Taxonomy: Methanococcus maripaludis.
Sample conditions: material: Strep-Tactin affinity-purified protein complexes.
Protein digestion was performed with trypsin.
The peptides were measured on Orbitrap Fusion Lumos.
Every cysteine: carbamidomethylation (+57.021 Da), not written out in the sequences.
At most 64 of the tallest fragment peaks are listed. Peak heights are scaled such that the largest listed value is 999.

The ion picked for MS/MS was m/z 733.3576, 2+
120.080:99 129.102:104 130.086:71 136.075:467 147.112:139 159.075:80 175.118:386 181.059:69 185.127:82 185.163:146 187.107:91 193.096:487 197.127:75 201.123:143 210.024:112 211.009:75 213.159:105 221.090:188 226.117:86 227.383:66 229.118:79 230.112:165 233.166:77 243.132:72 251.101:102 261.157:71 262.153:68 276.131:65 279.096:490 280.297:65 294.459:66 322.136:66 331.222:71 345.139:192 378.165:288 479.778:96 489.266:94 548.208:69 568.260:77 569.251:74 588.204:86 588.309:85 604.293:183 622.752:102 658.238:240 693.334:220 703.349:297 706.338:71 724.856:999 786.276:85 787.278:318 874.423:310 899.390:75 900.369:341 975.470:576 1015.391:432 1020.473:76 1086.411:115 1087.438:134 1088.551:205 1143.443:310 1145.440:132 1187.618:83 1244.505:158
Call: YDVLTGNVDDNIK
Chance of being right: 0.99
Competing matches: none found
Modified residues: none
Molecular formula: C63H100N16O24
Share of listed intensity explained: 28%
Measured neutral mass: 1464.701 Da
Order taken from the database: Y1-D2, G6-V8, D10-I12
Assigned peaks: {"129.102": "y_1-H2O", "130.086": "y_1-NH3", "136.075": "immonium Y", "147.112": "y_1", "251.101": "a_2", "279.096": "b_2", "378.165": "b_3", "489.266": "y_4", "604.293": "y_5", "874.423": "y_8", "975.470": "y_9", "1088.551": "y_10", "1187.618": "y_11"}